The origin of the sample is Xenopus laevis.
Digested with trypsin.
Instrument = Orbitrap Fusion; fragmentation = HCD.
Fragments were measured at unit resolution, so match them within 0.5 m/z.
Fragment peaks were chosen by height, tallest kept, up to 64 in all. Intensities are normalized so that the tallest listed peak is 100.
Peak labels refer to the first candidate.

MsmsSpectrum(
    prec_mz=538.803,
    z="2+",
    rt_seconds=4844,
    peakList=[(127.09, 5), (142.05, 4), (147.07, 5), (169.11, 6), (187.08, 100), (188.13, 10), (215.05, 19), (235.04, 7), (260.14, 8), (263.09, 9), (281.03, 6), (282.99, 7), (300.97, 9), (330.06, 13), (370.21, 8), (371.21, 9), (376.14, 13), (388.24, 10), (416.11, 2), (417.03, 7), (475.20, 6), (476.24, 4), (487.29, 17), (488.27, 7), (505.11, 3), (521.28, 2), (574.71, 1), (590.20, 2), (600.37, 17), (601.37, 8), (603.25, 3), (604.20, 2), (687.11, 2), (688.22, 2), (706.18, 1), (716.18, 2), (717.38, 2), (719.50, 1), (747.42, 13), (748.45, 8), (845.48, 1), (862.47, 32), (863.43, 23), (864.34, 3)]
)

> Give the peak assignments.
y1 +K	147.07
y2 +L	260.14
y3 +Q	388.24
y4 +V	487.29
y5 +L	600.37
y5 2+	300.97
y6 +F	747.42
y7 +D	862.47
b2 +DV	215.05
b3 +D	330.06
b5 +FL	590.20
y3-H2O	370.21
y3-NH3	371.21
a2	187.08
y4 isotope	488.27
y5 isotope	601.37
y7 isotope	863.43

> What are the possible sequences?
DVDFLVQLK
Assignment confidence: 99%

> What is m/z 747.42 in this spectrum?
The peak at m/z 747.42 is assigned to y6, which represents the last 6 residues (FLVQLK), charge 1+.